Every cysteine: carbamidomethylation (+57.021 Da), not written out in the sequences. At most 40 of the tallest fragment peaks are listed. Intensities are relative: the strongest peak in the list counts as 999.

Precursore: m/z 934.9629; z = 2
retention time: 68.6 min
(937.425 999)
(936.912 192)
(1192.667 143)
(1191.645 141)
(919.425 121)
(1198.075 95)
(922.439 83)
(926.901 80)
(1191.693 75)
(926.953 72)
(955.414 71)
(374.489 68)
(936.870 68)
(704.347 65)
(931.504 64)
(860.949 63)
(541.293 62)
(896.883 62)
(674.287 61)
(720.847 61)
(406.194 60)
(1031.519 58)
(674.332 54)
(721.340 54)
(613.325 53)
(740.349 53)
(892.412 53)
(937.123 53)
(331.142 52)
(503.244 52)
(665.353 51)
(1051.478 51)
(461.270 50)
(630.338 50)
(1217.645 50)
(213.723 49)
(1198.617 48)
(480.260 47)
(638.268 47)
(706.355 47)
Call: KFFDDLGDELLFAKPN
How sure: possible, 50%
Other contenders: MAGAMSTTAKTMQAVNKK - unlikely, 10%; none of these - possible, 40%
The evidence is split between these peptides.
Observed mass: 1867.911 Da
Annotated peaks for the leading candidate: 720.847: b12++

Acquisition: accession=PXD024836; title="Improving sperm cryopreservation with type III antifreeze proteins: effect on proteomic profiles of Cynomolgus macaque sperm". Recorded for this sample: organism: Macaca fascicularis; material: sperm. Digested with trypsin. Instrument used: timsTOF Pro.